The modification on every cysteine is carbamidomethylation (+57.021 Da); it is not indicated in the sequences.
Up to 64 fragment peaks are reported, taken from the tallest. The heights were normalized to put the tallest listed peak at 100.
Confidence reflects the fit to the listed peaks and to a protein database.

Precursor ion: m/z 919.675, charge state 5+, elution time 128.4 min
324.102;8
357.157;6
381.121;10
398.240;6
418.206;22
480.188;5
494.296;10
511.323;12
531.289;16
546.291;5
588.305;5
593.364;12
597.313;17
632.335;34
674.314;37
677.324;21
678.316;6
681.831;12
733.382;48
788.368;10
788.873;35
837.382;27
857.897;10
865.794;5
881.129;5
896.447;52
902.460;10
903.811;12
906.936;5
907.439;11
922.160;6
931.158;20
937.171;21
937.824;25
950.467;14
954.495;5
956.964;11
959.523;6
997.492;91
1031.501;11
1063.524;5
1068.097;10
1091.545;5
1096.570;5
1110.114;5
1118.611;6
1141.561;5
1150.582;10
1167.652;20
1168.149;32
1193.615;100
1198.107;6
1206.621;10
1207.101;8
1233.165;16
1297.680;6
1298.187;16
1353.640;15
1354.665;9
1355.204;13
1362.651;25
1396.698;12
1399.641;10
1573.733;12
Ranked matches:
1) GILNLVQISPRTKHENSVFTVMENTLVGYCPVTYTTLNER 90%
Modified residues: only the fixed ones; Bond coverage: 16 of 39; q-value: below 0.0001; Protein: Vitellogenin (NEMVEDRAFT_v1g205229, A7S177); Residues whose order the peaks leave open: G1-N4, V6-V21, N24-T25, L26-V27, G28-Y29, N38-R40
Assigned peaks: {"y3": 418.206, "y4": 531.289, "y5": 632.335, "y6": 733.382, "y7": 896.447, "y8": 997.492, "y9": 1096.570, "y10": 1193.615, "y10 2+": 597.313, "y11": 1353.640, "y11 2+": 677.324, "y13": 1573.733, "b4": 398.240, "b5": 511.323, "b21 2+": 1167.652, "b22 2+": 1233.165, "b23 2+": 1297.680, "b25 3+": 937.171, "y10-H2O 2+": 588.305, "b5-NH3": 494.296, "b6-NH3": 593.364, "int. YC": 324.102, "int. CPV": 357.157, "int. GYC": 381.121, "int. VGYC": 480.188, "b21 2+ iso1": 1168.149, "b23 2+ iso1": 1298.187}

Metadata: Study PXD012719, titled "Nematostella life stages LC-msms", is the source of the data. Taxon: Nematostella vectensis. The protease here was trypsin. Instrument = Q Exactive; fragmentation = HCD.